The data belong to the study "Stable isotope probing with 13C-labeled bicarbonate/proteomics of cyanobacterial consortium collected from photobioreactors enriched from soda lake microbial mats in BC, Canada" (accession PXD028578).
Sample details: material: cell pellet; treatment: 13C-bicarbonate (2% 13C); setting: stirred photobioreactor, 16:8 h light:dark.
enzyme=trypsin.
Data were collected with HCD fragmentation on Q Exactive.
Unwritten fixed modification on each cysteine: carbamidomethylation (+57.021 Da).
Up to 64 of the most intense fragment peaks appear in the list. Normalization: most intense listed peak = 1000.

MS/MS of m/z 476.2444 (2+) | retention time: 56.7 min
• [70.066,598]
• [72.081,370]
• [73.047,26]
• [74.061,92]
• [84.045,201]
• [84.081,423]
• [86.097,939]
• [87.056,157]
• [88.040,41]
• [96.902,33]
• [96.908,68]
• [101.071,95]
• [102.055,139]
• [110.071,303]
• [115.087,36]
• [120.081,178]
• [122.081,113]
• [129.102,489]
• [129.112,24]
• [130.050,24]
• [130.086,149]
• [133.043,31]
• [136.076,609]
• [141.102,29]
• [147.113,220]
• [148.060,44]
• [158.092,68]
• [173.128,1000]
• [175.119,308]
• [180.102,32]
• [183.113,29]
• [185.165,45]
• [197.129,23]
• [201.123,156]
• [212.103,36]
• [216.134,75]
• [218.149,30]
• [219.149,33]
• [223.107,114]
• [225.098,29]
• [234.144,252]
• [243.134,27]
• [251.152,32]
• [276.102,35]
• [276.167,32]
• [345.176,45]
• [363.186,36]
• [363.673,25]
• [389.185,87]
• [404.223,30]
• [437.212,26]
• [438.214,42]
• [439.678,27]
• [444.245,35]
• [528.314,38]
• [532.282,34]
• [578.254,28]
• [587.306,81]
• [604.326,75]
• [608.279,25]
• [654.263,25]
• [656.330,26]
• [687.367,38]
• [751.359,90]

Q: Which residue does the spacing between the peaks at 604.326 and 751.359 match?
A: Between the peaks lies a gap of 147.033, matching methionine (M) with oxidation, for which the residue mass is 147.035.

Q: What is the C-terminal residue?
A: The residue is lysine (K).

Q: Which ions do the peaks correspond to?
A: 147.11 y1, 234.14 y2, 363.19 y3, 604.33 y5, 751.36 y6, 201.12 b2, 129.10 y1-H2O, 130.09 y1-NH3, 216.13 y2-H2O, 345.18 y3-H2O, 587.31 y5-NH3, 687.37 y6-CH4SO, 183.11 b2-H2O, 173.13 a2, 444.25 p-CH4SO^2, 389.19 int. LM(ox)Q, 84.05 imm. E-H2O, 84.08 imm. K-NH3, 86.10 imm. L/I, 101.07 imm. Q, 102.06 imm. E

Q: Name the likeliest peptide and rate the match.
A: SLM(ox)QLESK [99%]